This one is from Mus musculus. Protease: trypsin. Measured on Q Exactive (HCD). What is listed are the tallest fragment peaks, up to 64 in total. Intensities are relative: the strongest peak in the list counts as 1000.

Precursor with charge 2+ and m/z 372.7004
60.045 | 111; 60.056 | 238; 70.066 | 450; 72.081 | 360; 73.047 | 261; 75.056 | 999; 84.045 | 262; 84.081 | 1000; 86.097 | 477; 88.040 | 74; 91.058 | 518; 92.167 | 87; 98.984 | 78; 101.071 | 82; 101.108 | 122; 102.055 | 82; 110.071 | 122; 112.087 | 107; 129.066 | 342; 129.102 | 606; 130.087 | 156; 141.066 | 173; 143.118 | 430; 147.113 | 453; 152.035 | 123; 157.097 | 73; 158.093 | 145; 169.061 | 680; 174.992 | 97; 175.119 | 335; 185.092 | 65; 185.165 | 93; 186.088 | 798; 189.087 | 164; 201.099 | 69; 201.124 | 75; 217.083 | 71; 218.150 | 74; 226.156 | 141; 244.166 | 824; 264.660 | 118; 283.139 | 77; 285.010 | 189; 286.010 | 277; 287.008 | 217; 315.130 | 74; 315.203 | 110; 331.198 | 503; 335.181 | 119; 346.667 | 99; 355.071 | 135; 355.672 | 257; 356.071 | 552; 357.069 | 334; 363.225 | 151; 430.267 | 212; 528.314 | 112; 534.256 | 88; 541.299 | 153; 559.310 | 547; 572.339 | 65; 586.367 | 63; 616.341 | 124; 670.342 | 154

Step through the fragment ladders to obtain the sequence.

For the precursor at m/z 372.7004 in charge state 2+, the neutral mass is 743.386 Da.

In the y series, reading runs from the C-terminus and begins at water plus a proton (19.018):
y1 147.113: +128.095 = K
y2 244.166: +97.053 = P
y3 331.198: +87.032 = S
y4 430.267: +99.069 = V
y5 559.310: +129.043 = E
Difference between MH+ and the last y ion: 185.08 = maybe A + N, or G + Q; order not shown

Reading from the N-terminal end, the b series starts at a proton (1.007):
b2 186.088: +185.081 = maybe A + N, or G + Q; order not shown
b3 315.130: +129.042 = E

So far the sequence reads <gap 185.081>EVSPK, with masses in place of the unread parts.

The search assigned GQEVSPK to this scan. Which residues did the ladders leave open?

185.081 Da is GQ, whose residues add up to 185.080.
Whole peptide: calculated 743.381 Da, measured 743.386.

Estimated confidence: almost certain, 99%
Fragment assignments:
| m/z | ion |
|---|---|
| 84.081 | Imm-K-NH3 |
| 244.166 | y2 |
| 186.088 | b2 |
| 169.061 | b2-NH3 |
| 129.102 | y1-H2O |
| 559.310 | y5 |
| 331.198 | y3 |
| 147.113 | y1 |
| 70.066 | Imm-P |
| 72.081 | Imm-V |
| 84.045 | Imm-E-H2O |
| 430.267 | y4 |
| 130.087 | y1-NH3 |
| 670.342 | y6-NH3 |
| 541.299 | y5-H2O |
| 158.093 | a2 |
| 226.156 | y2-H2O |
| 101.108 | Imm-K |
| 335.181 | y6-H2O^2+ |
| 60.045 | Imm-S |
| 101.071 | Imm-Q |
| 102.055 | Imm-E |
| 315.130 | b3 |